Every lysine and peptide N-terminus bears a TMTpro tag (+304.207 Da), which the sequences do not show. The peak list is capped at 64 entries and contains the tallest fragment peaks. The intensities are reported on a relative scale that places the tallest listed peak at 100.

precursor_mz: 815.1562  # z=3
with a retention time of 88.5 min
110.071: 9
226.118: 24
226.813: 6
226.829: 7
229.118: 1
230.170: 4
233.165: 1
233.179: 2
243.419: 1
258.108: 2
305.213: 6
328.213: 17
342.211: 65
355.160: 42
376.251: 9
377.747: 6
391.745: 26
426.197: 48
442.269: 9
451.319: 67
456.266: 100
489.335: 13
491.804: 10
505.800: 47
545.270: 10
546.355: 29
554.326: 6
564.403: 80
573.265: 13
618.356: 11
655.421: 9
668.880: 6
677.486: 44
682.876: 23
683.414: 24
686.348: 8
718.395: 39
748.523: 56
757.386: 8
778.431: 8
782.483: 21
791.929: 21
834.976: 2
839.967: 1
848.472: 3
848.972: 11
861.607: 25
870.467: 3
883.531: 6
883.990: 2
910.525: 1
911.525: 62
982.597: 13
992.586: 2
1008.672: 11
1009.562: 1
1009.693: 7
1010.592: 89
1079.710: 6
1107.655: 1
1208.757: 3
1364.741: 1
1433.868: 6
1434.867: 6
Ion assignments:
451.32 y1+ +K
564.40 y2+ +L
677.49 y3+ +I
748.52 y4+ +A
861.61 y5+ +L
1008.67 y6+ +F
1079.71 y7+ +A
1208.76 y8+ +E
1433.87 y10+ +PQ
376.25 b1+ +A
489.34 b2+ +I
546.36 b3+ +G
683.41 b4+ +H
342.21 b4++
782.48 b5+ +V
391.75 b5++
911.53 b6+ +E
456.27 b6++
1010.59 b7+ +V
505.80 b7++
1107.66 b8+ +P
554.33 b8++
618.36 b9++ +Q
1364.74 b10+ +E
682.88 b10++
718.40 b11++ +A
791.93 b12++ +F
848.47 b13++ +L
883.99 b14++ +A
992.59 b7-H2O+
655.42 a4+
883.53 a6+
982.60 a7+
226.12 int. PQ
229.12 int. VE
258.11 int. QE
355.16 int. PQE
426.20 int. PQEA
573.27 int. PQEAF
686.35 int. PQEAFL
110.07 imm(H)
305.21 cleaved tag
1434.87 y10+ iso1
Candidate peptides:
1. AIGHVEVPQEAFLAILK - 99%
Elemental formula: C102[13C]14H189N23[15N]4O29
Theoretical neutral mass: 2442.4496 Da
Explained intensity: 90%
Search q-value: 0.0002
Protein: Elongation factor 4 (lepA, P60930)
Species: Bdellovibrio bacteriovorus

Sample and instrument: Organism of origin: Bdellovibrio bacteriovorus HD100. Recorded for this sample: strain: HD100 and K-12 MG1655; material: cell pellet; genotype: wild type; medium: Ca/HEPES buffer. enzyme=trypsin. Mass spectrometer: Orbitrap Fusion Lumos.